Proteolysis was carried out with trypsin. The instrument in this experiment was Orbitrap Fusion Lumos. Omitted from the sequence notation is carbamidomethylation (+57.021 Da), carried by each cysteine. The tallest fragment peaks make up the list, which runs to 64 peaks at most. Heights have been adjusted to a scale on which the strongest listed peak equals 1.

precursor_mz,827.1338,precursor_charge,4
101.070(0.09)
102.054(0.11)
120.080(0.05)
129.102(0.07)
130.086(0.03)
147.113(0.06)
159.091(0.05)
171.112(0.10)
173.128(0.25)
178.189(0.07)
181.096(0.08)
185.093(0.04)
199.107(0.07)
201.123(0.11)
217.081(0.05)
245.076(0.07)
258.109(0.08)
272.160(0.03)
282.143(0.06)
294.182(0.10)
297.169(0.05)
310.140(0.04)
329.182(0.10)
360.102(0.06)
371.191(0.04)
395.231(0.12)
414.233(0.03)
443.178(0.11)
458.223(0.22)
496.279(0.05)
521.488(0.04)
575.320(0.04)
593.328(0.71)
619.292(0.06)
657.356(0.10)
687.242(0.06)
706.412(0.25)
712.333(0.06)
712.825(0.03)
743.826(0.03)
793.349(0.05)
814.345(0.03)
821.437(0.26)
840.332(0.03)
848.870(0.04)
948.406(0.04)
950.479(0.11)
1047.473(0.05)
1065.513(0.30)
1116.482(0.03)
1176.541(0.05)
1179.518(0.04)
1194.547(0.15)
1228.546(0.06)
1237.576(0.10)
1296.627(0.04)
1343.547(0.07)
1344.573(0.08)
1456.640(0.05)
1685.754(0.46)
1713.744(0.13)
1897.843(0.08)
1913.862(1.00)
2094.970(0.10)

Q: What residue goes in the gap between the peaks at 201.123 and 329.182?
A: The gap is 128.059, which matches glutamine (Q), residue mass 128.059.

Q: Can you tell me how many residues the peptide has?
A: Its length is 28 residues.

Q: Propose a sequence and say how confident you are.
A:
- SLQEIGDKNDHWFDIDPTEDEDLPTTFK (confidence 0.99)

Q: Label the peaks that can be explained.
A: y(1) (147.113); y(2) (294.182); y(3) (395.231); y(4) (496.279); y(5) (593.328); y(5)^2 (297.169); y(6) (706.412); y(7) (821.437); y(8) (950.479); y(9) (1065.513); y(10) (1194.547); b(2) (201.123); b(3) (329.182); b(4) (458.223); b(11) (1237.576); b(11)^2 (619.292); b(12)^2 (712.333); b(14) (1685.754); b(16) (1913.862); y(1)-18 (129.102); y(1)-17 (130.086); y(5)-18 (575.320); y(10)-18 (1176.541); b(18)-18^2 (1047.473); a(2) (173.128); int(IG) (171.112); int(PT-18) (181.096); int(PT) (199.107); int(ED-28) (217.081); int(ED) (245.076); int(QE) (258.109); int(DED) (360.102); int(LQE) (371.191); int(IGDK) (414.233); int(DPTE) (443.178); int(PTEDED) (687.242); imm. Q (101.070); imm. E (102.054); imm. F (120.080); imm. W (159.091)

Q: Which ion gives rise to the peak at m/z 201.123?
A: The ion b(2) accounts for m/z 201.123: the first 2 residues (SL), charge 1+.

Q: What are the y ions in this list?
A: y1, y2, y3, y4, y5, y6, y7, y8, y9 and y10.